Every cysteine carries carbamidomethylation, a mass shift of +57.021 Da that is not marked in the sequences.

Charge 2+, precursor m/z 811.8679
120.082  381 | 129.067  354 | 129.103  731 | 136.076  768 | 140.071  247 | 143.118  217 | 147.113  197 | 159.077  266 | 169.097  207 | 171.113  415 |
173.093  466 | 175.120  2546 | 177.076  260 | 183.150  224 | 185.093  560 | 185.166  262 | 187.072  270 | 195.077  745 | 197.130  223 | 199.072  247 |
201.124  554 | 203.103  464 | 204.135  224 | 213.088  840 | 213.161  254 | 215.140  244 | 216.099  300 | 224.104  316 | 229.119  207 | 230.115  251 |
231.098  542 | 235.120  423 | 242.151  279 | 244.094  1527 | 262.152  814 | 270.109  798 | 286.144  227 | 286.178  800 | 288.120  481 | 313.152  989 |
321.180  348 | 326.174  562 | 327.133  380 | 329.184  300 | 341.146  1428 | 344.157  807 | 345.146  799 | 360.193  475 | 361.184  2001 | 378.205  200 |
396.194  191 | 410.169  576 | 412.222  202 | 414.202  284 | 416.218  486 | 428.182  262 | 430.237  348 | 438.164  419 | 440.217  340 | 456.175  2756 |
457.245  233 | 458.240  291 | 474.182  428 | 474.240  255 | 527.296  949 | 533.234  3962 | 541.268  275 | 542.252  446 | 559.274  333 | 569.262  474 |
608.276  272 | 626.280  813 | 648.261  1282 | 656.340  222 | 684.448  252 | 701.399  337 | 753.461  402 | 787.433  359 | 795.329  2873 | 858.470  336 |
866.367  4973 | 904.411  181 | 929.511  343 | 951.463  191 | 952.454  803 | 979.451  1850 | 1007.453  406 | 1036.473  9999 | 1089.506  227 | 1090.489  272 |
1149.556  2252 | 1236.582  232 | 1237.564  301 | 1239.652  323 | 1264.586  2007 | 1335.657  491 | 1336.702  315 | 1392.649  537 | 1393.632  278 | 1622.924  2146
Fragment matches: y1 = 175.120; y3 = 361.184; y5 = 533.234; y6 = 648.261; y7 = 795.329; y8 = 866.367; y9 = 979.451; y10 = 1036.473; y11 = 1149.556; y12 = 1264.586; y14 = 1392.649; b2 = 231.098; b3 = 288.120; b5 = 474.182; y3-NH3 = 344.157; b2-H2O = 213.088; b3-H2O = 270.109; b4-H2O = 341.146; b5-H2O = 456.175; b6-H2O = 569.262; b7-H2O = 626.280; a2 = 203.103; internal-GA = 129.067; internal-IG-CO = 143.118; internal-TG = 159.077; internal-IG = 171.113; internal-AD = 187.072; internal-DI-CO = 201.124; internal-DI = 229.119; internal-TGA = 230.115; internal-GLA = 242.151; internal-GAD = 244.094; imm F = 120.082
Putative peptide: ETGADIGLAFDGDADR
Conf.: 99%
Modifications: none
Elemental formula: C67H103N19O28
Calculated mass: 1621.7220 Da
Mass error: -0.5 ppm
Bonds covered: 12 of 15
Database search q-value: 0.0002
Protein match: Phosphomannomutase/phosphoglucomutase (algC, A0ABY3Z534)
Location: 232-247
Precursor neutral mass: 1621.721 Da
Residues whose order the peaks leave open: E1-T2, G12-D13, A14-D15

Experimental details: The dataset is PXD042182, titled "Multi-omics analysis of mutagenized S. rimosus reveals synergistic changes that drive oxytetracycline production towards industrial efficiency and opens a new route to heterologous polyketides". The sample originates from Streptomyces rimosus subsp. rimosus. Recorded for this sample: material: cells. Digestion protease: trypsin. Analysis was carried out on Q Exactive HF. The peak lists were processed by MaxQuant, which moves fragments of known charge to their 1+ m/z.